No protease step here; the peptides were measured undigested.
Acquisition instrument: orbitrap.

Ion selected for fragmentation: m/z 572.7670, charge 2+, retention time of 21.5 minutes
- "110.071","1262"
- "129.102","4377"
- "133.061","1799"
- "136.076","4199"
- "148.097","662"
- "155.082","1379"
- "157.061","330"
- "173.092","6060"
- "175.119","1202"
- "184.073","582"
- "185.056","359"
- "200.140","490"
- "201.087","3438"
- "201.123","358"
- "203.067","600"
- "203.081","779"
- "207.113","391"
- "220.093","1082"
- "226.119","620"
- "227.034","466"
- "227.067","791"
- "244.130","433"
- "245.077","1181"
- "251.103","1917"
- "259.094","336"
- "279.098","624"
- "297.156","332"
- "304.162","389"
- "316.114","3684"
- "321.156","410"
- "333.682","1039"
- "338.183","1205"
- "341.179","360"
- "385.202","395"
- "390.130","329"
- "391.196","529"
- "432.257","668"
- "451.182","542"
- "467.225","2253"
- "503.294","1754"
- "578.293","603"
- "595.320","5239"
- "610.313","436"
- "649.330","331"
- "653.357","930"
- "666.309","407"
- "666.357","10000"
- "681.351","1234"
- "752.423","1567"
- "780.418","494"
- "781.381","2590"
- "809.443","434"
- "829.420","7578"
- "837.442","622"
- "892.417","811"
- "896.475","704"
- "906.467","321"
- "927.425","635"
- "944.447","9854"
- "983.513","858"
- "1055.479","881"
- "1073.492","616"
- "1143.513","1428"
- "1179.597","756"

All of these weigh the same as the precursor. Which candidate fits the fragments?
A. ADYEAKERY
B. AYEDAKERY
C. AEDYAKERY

C; AEDYAKERY.

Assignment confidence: 99%
Assigned peaks: 136.08 (Y immonium) | 173.09 (a2) | 200.14 (int. AK) | 201.09 (b2) | 227.07 (int. ED-H2O) | 245.08 (int. ED) | 251.10 (int. DY-CO) | 279.10 (int. DY) | 316.11 (b3) | 321.16 (y2-NH3) | 333.68 (y5²⁺) | 338.18 (y2) | 467.23 (y3) | 578.29 (y4-NH3) | 595.32 (y4) | 649.33 (y5-NH3) | 666.36 (y5) | 829.42 (y6) | 927.43 (y7-NH3) | 944.45 (y7) | 1055.48 (y8-H2O) | 1073.49 (y8)